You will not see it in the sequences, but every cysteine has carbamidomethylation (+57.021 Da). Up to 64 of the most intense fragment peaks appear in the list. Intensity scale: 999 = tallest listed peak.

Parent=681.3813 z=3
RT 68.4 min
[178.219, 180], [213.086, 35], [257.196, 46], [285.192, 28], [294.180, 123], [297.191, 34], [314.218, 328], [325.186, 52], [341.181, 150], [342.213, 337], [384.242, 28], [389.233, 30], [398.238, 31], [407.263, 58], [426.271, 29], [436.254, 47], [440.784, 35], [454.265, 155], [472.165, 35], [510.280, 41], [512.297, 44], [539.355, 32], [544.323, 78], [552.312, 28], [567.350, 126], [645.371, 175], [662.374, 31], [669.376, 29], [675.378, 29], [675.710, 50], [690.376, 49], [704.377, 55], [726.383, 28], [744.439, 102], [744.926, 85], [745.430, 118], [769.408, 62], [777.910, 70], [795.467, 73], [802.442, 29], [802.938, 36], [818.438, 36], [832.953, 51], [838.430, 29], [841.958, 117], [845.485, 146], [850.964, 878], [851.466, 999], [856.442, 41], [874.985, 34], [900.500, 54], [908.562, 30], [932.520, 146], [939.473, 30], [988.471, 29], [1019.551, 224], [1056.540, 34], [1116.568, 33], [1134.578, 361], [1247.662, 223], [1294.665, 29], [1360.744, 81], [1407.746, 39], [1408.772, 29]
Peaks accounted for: y_2 = 294.180 | y_3 = 407.263 | y_4 = 544.323 | y_5 = 645.371 | y_6 = 744.439 | y_7 = 845.485 | y_8 = 932.520 | y_9 = 1019.551 | y_9++ = 510.280 | y_10 = 1134.578 | y_11 = 1247.662 | y_12 = 1360.744 | y_13++ = 744.926 | y_14++ = 802.442 | y_15++ = 850.964 | y_16++ = 900.500 | b_2 = 342.213 | b_6 = 795.467 | b_6++ = 398.238 | b_7 = 908.562 | b_8++ = 512.297 | b_14++ = 818.438 | b_15++ = 874.985 | y_10-H2O = 1116.568 | y_15-H2O++ = 841.958 | b_2-NH3 = 325.186 | b_6-H2O++ = 389.233 | b_12-H2O++ = 690.376 | a_2 = 314.218 | p-H2O+++ = 675.378 | p-NH3+++ = 675.710 | int(PD) = 213.086 | int(PDK) = 341.181 | int(PDKL) = 454.265 | int(PDKLL) = 567.350 | y_13++ isotope = 745.430 | y_14++ isotope = 802.938 | y_15++ isotope = 851.466
Putative IDs:
1) K(gg)VPDKLLDSSTVTHLFK	0.99
Modified residues: a diglycine remnant of ubiquitin on K1 | Theoretical neutral mass: 2041.1208 Da | Precursor error: +0.6 ppm | Source protein: Proteasome subunit alpha type-6 (PSMA6, P60900) | Protein positions: 55-71 | Species: Homo sapiens | Precursor neutral mass: 2041.122 Da

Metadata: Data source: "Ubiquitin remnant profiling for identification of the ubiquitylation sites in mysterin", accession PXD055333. Sample source (organism): Homo sapiens. Peptides were generated by digestion with trypsin. Spectra were recorded on Orbitrap Fusion Lumos using HCD fragmentation.